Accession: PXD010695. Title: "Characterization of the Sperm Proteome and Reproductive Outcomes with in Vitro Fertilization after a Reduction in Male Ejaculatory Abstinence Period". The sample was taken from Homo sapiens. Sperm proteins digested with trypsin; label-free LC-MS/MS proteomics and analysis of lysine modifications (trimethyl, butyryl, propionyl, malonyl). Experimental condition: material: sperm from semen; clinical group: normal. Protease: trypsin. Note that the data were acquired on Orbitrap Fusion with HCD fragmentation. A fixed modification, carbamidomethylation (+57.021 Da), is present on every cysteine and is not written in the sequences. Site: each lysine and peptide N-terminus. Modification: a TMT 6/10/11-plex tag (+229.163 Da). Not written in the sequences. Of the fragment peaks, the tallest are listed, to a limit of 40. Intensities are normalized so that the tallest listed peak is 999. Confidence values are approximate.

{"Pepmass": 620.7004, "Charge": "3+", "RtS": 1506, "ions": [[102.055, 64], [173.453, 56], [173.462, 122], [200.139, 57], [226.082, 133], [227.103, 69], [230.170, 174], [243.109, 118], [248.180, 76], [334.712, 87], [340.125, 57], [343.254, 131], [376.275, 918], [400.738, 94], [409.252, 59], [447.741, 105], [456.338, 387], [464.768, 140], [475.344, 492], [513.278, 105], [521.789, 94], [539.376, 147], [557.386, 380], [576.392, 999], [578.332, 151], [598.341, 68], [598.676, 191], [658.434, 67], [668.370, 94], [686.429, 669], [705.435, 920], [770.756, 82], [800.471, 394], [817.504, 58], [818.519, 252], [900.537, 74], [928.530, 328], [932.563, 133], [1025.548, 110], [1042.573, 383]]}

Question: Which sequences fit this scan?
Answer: LLTENQNLETVK
ID confidence: 99%

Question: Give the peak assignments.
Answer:
y1: 376.28
y2: 475.34
y3: 576.39
y4: 705.44
y5: 818.52
y6: 932.56
b1: 343.25
b2: 456.34
b3: 557.39
b4: 686.43
b5: 800.47
b6: 928.53
b7: 1042.57
b3-18: 539.38
b7-17: 1025.55
a4: 658.43
a6: 900.54
NQ internal: 243.11
imm. E: 102.06
whole tag: 230.17

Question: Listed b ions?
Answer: b1, b2, b3, b4, b5, b6 and b7.